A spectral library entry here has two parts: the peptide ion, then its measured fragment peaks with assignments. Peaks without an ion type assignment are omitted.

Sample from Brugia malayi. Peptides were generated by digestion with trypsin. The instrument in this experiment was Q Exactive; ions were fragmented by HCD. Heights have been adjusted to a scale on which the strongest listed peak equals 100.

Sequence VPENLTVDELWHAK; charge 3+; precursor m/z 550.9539
102.055	23	immonium E
110.071	100	immonium H
129.102	51	y1-H2O
130.086	27	y1-NH3
147.112	38	y1
159.091	40	immonium W
169.133	14	a2
197.128	20	b2
200.139	13	y2-H2O
201.123	34	y2-NH3
218.149	17	y2
341.144	54	int PEN
355.207	29	y3
358.158	11	int DEL
395.181	9	int WHA
440.213	11	b4
454.228	21	int PENL
517.930	50	y13^3+
541.286	35	y4
636.333	12	b6-H2O
637.316	17	b6-NH3
654.367	10	y5
776.392	17	y13^2+
898.440	28	y7
997.508	11	y8
Probability: 99%

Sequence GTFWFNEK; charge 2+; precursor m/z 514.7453
102.055	2	immonium E
120.080	100	immonium F
129.102	8	y1-H2O
130.086	5	y1-NH3
131.081	11	a2
141.065	5	b2-H2O
147.112	8	y1
159.076	7	b2
159.091	17	immonium W
216.097	3	int NE-CO
226.081	2	int NE-H2O
244.091	3	int NE
258.143	9	y2-H2O
262.117	5	int FN
276.154	5	y2
288.133	8	b3-H2O
306.158	11	int FW-CO
334.153	9	int FW
373.169	6	y3-NH3
390.196	12	y3
391.160	2	int FNE
435.709	10	y6^2+
505.738	6	p-H2O^2+
520.238	2	y4-NH3
537.264	27	y4
723.342	22	y5
870.407	10	y6
Probability: 99%

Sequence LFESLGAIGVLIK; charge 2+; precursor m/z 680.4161
102.055	9	immonium E
120.081	100	immonium F
129.102	26	y1-H2O
130.086	12	y1-NH3
147.112	13	y1
233.164	20	a2
242.149	5	int LGA
260.196	4	y2
261.159	9	b2
529.370	4	y5
770.510	12	y8
970.623	5	y10
Probability: 99%